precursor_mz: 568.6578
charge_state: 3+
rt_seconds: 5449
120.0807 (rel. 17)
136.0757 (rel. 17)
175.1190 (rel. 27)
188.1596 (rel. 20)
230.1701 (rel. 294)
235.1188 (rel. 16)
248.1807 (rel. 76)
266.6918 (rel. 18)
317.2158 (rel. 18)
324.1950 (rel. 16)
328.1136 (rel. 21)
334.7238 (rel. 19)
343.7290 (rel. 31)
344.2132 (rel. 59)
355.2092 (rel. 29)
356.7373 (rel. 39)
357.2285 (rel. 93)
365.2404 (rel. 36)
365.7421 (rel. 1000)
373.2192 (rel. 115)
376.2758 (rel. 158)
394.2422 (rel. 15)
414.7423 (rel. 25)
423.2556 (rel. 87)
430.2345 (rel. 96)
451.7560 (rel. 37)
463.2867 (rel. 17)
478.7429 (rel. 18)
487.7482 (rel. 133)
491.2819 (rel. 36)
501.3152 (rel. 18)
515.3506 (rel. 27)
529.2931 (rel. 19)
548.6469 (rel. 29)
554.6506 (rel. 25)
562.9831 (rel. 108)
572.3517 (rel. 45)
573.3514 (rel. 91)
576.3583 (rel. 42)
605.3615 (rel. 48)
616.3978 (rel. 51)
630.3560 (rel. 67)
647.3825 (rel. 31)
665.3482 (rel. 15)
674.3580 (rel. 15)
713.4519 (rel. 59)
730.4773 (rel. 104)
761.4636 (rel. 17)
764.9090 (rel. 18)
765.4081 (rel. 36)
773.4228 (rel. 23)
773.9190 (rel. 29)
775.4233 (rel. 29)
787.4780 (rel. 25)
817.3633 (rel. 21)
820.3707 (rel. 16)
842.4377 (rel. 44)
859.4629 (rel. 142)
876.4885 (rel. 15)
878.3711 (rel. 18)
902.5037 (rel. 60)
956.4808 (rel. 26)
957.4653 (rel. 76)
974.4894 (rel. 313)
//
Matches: {"(tmt)-NFRPDDPTRK(tmt)": 0.99}
Modified residues: a TMT 6/10/11-plex tag on the N-terminus and a TMT 6/10/11-plex tag on K10
Calculated mass: 1702.9520 Da
Precursor error: -0.3 ppm
Share of listed intensity explained: 76%
Cleavages seen: 8 of 9
Protein: Dynamin-2 (DNM2, P50570)
Location: 316-325
Protein's organism: Homo sapiens
Neutral mass: 1702.952 Da
Order not fixed by the main ion series: P4-D5
Assigned peaks:
- y4++, 365.7421
- b6, 974.4894
- cleaved tag, 230.1701
- y1, 376.2758
- b5, 859.4629
- b6++, 487.7482
- precursor-NH3+++, 562.9831
- y4, 730.4773
- b5++, 430.2345
- y4-NH3++, 357.2285
- y5++, 423.2556
- b6-NH3, 957.4653
- b3-NH3, 630.3560
- y4-NH3, 713.4519
- b1, 344.2132
- y3-NH3, 616.3978
- b5-NH3, 842.4377
- y4-H2O++, 356.7373
- b2, 491.2819
- b3, 647.3825
- int PTR, 355.2092
- y2-NH3, 515.3506
- b6-H2O, 956.4808
- y5-NH3++, 414.7423
- int PDD, 328.1136
- y7++, 529.2931
- y2++, 266.6918
- y3++, 317.2158
- b6-H2O++, 478.7429
- a2, 463.2867
- imm. F, 120.0807
- b3++, 324.1950

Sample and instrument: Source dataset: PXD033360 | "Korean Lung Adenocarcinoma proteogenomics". Source species: Homo sapiens. Proteogenomic study of lung adenocarcinoma in never-smokers lacking EGFR and ALK alterations, integrating genome, transcriptome and TMT-based proteome and phosphoproteome of tumors and adjacent normal tissue. Tumors were classified into proliferation, immune, angiogenesis and metabolism subgroups with distinct outcomes. Each run is one high-pH fraction of a TMT 10-plex set mixing several patients' samples. The peptides come from proteins digested with trypsin. Mass spectrometer: Q Exactive. Fragmentation method: HCD.